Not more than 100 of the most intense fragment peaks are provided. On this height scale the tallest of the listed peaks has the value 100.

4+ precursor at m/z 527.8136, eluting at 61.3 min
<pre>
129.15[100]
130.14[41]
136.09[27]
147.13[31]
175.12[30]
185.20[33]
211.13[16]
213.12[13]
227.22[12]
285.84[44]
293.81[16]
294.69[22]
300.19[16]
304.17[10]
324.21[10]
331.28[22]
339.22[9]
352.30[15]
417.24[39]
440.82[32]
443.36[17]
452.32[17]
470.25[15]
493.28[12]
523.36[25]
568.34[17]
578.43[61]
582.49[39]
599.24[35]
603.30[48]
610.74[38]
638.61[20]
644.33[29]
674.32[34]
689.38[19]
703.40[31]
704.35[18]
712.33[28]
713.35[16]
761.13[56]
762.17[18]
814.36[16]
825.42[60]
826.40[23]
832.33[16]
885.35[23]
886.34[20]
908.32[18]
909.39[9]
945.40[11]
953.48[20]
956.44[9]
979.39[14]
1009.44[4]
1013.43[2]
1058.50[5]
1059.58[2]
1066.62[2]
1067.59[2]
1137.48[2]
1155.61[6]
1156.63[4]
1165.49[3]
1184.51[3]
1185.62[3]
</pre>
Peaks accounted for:
147.13,y1
331.28,y3
294.69,y5(2+)
352.30,y6(2+)
832.33,y7
945.40,y8
1058.50,y9
1155.61,y10
578.43,y10(2+)
470.25,b4
599.24,b5
300.19,b5(2+)
712.33,b6
953.48,b8
582.49,b10(2+)
761.13,b13(2+)
129.15,y1-H2O
814.36,y7-H2O
1137.48,y10-H2O
339.22,b3-H2O
452.32,b4-H2O
703.40,y6 or b12(2+)
825.42,b7 or b14(2+)
523.36,parent-H2O(4+)
713.35,b6 13C
1059.58,y9 13C
1156.63,y10 13C
Best match: ERALELLKPLLEDEKALK
P(correct): 99%
Modifications: none
Molecular formula: C95H166N24O29
Theoretical neutral mass: 2107.2253 Da
Share of listed intensity explained: 48%
Measured neutral mass: 2107.225 Da
Order not fixed by the main ion series: E1-L4, L7-K8, E14-K15, A16-L17

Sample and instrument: Protein digestion was performed with trypsin. The spectra come from Orbitrap Fusion, and fragmentation was by HCD. Fragment masses are of low resolution, good to about 0.5 m/z.